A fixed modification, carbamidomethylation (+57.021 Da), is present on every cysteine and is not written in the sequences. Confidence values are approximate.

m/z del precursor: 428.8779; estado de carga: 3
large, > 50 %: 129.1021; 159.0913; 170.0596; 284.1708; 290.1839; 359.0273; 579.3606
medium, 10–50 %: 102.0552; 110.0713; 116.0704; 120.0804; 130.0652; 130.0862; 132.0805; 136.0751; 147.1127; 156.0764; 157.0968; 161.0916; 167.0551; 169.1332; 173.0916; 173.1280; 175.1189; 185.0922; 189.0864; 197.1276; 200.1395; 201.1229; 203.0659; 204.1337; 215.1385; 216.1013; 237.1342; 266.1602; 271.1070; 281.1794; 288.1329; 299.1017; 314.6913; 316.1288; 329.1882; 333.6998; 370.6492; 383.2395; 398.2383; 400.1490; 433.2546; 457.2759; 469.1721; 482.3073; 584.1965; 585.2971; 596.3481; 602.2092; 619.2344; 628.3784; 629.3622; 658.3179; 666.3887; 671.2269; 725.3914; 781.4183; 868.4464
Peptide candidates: {"WETSDSPVVHK": "99%"}
Modified residues: none; Molecular formula: C57H85N15O19; Monoisotopic mass: 1283.6146 Da; Bonds covered: 9 of 10
Annotation: 102.0552 = imm E, 110.0713 = imm H, 129.1021 = y1-H2O, 130.0862 = y1-NH3, 147.1127 = y1, 159.0913 = imm W, 266.1602 = y2-H2O, 284.1708 = y2, 288.1329 = a2, 290.1839 = y5++, 316.1288 = b2, 333.6998 = y6++, 383.2395 = y3, 433.2546 = int(PVVH), 482.3073 = y4, 579.3606 = y5, 619.2344 = b5, 666.3887 = y6, 781.4183 = y7, 868.4464 = y8

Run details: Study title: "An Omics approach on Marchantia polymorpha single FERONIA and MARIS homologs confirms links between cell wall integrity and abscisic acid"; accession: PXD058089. Sample origin: Marchantia polymorpha. Experimental condition: run type: fraction series; material: thallus with rhizoids; pooled conditions: Tak-1, Tak-2, Mpfer-1, Mpmri-1; extract: strong cation exchange fractionation; fraction: SCX fraction 7. Enzymatic digestion was performed using trypsin. Mass spectrometer Q Exactive Plus, fragmentation HCD.